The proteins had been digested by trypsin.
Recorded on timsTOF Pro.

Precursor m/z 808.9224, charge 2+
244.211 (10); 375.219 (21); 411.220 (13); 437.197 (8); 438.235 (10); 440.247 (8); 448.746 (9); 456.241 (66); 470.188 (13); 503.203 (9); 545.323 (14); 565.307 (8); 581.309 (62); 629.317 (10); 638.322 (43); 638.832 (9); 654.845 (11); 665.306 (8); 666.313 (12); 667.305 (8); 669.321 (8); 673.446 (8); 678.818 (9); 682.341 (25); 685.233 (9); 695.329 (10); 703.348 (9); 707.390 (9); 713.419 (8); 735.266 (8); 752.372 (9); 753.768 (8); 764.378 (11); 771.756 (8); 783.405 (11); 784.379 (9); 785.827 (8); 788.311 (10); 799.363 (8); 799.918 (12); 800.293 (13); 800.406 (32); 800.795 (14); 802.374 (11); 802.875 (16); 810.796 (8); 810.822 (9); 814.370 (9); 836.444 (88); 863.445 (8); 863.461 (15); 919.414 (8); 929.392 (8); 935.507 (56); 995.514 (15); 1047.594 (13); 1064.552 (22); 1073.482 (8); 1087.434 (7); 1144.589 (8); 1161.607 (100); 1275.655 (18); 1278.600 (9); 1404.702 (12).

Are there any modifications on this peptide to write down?
No modification to report.

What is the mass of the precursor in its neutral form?
Take the m/z, subtract 1.00728, multiply what remains by 2, and you get 1615.830 Da.

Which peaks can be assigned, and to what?
y3 at 375.219, b4-H2O at 438.235, b4 at 456.241, int ENPE at 470.188, y5 at 545.323, y10++ at 581.309, y11-H2O++ at 629.317, y11++ at 638.322, b6-NH3 at 665.306, b6 at 682.341, y13++ at 752.372, b7-NH3 at 764.378, parent-H2O++ at 799.918, parent-NH3++ at 800.406, y7 at 836.444, y8 at 935.507, y9 at 1064.552, y10-NH3 at 1144.589, y10 at 1161.607, y11 at 1275.655, y12 at 1404.702

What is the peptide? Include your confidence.
IVENPEVYQGLLDK
Probability correct: 0.99

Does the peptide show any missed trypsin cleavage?
No missed sites.